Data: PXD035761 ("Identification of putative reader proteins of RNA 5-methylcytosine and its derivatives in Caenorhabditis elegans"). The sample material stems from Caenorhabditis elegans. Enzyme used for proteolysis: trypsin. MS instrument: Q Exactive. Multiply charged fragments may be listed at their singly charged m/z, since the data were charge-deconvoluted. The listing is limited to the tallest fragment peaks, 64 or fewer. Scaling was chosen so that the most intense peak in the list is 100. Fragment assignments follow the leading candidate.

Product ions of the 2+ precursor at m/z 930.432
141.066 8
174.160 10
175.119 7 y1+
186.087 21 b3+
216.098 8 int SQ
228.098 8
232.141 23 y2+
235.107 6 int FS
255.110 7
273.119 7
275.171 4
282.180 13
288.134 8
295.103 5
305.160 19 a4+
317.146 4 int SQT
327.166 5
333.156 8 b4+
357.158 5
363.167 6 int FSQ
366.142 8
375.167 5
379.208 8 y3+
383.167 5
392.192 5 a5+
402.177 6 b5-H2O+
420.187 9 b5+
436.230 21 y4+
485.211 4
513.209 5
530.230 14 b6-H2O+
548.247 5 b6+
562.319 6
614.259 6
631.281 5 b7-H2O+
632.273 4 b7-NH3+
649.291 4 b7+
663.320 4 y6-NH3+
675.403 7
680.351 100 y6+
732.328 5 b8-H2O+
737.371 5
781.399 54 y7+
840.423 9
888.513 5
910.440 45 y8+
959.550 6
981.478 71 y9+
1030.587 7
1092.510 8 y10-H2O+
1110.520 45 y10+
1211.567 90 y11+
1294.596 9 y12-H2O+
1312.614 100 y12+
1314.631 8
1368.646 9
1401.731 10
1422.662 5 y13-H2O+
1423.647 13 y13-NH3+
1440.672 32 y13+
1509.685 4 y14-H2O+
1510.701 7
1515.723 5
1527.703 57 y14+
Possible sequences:
* GGAFSQTTEAETPFGFGR | 99%
Modified residues: none
Calculated monoisotopic mass: 1858.8486 Da
Share of listed intensity explained: 81%
Measured neutral mass: 1858.849 Da